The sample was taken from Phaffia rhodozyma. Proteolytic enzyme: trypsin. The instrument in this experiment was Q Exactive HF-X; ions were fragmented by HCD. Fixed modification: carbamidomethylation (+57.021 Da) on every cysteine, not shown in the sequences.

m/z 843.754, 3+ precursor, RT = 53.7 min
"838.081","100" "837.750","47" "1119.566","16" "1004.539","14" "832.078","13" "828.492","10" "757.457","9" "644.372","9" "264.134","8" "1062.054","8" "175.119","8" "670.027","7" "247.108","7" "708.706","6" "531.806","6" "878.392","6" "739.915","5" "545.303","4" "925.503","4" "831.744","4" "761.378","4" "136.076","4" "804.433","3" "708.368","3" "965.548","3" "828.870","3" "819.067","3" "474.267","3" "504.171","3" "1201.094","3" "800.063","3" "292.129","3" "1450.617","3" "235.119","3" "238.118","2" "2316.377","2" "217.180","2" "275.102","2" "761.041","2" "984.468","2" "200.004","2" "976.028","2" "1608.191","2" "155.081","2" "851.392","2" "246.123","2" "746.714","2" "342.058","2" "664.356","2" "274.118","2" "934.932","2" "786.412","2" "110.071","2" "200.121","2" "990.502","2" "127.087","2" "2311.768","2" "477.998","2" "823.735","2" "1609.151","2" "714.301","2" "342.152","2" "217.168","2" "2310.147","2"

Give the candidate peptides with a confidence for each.
1) QYDDGTK[+114.0429]ERPYPHAIVAGIER (prob. 0.99)

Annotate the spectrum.
m/z 175.119: y1
m/z 474.267: y4
m/z 545.303: y5
m/z 644.372: y6
m/z 757.457: y7
m/z 828.492: y8
m/z 965.548: y9
m/z 531.806: y10++
m/z 739.915: y13++
m/z 804.433: y14++
m/z 925.503: y15++
m/z 976.028: y16++
m/z 1004.539: y17++
m/z 1062.054: y18++
m/z 708.368: y18+++
m/z 1119.566: y19++
m/z 746.714: y19+++
m/z 1201.094: y20++
m/z 292.129: b2
m/z 200.121: y3-H2O++
m/z 274.118: b2-H2O
m/z 275.102: b2-NH3
m/z 504.171: b4-H2O
m/z 1450.617: b11-NH3
m/z 878.392: b14-NH3++
m/z 934.932: b15-NH3++
m/z 984.468: b16-NH3++
m/z 264.134: a2
m/z 837.750: precursor-H2O+++
m/z 838.081: precursor-NH3+++
m/z 235.119: internal PH
m/z 110.071: imm. H
m/z 136.076: imm. Y
m/z 708.706: y18+++ iso1